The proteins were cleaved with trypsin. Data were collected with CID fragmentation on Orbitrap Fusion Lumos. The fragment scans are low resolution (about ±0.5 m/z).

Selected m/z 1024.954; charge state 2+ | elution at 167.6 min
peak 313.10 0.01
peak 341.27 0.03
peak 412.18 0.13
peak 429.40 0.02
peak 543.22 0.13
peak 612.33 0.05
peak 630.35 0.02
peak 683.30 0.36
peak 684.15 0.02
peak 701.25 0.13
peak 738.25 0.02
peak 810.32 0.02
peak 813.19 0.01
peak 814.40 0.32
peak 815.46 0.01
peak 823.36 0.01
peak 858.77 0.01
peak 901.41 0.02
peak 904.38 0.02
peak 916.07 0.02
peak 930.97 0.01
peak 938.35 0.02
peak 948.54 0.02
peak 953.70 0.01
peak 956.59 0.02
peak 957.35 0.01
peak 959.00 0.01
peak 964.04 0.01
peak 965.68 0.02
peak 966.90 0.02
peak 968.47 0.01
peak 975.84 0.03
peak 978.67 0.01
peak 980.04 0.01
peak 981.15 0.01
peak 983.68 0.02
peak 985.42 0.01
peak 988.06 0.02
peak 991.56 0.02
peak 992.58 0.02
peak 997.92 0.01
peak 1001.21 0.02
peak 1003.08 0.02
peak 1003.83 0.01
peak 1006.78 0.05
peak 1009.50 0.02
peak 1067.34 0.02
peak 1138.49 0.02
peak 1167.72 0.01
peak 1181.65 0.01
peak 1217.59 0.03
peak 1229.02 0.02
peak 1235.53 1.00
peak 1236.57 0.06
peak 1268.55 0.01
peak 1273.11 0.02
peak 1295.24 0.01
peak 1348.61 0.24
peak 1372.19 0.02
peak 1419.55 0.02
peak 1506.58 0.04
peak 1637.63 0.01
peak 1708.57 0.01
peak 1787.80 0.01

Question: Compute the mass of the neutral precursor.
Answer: Using (m/z − 1.00728) × 2, the mass is 2047.893 Da.

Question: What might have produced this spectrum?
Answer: [Acetyl]-AQVAMSALPAEDEESSESR 99%

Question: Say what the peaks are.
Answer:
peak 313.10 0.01 ?
peak 341.27 0.03 b3
peak 412.18 0.13 b4
peak 429.40 0.02 ?
peak 543.22 0.13 b5
peak 612.33 0.05 b6-H2O
peak 630.35 0.02 b6
peak 683.30 0.36 b7-H2O
peak 684.15 0.02 b7-H2O 13C
peak 701.25 0.13 b7
peak 738.25 0.02 ?
peak 810.32 0.02 ?
peak 813.19 0.01 ?
peak 814.40 0.32 b8
peak 815.46 0.01 b8 13C
peak 823.36 0.01 y7
peak 858.77 0.01 ?
peak 901.41 0.02 ?
peak 904.38 0.02 ?
peak 916.07 0.02 ?
peak 930.97 0.01 ?
peak 938.35 0.02 y8
peak 948.54 0.02 ?
peak 953.70 0.01 ?
peak 956.59 0.02 ?
peak 957.35 0.01 ?
peak 959.00 0.01 ?
peak 964.04 0.01 ?
peak 965.68 0.02 ?
peak 966.90 0.02 ?
peak 968.47 0.01 ?
peak 975.84 0.03 ?
peak 978.67 0.01 ?
peak 980.04 0.01 ?
peak 981.15 0.01 ?
peak 983.68 0.02 ?
peak 985.42 0.01 ?
peak 988.06 0.02 ?
peak 991.56 0.02 ?
peak 992.58 0.02 ?
peak 997.92 0.01 ?
peak 1001.21 0.02 ?
peak 1003.08 0.02 ?
peak 1003.83 0.01 ?
peak 1006.78 0.05 ?
peak 1009.50 0.02 ?
peak 1067.34 0.02 ?
peak 1138.49 0.02 ?
peak 1167.72 0.01 ?
peak 1181.65 0.01 ?
peak 1217.59 0.03 y11-H2O
peak 1229.02 0.02 ?
peak 1235.53 1.00 y11
peak 1236.57 0.06 y11 13C
peak 1268.55 0.01 ?
peak 1273.11 0.02 ?
peak 1295.24 0.01 ?
peak 1348.61 0.24 y12
peak 1372.19 0.02 ?
peak 1419.55 0.02 y13
peak 1506.58 0.04 y14
peak 1637.63 0.01 ?
peak 1708.57 0.01 ?
peak 1787.80 0.01 ?

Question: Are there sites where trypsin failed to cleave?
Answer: No.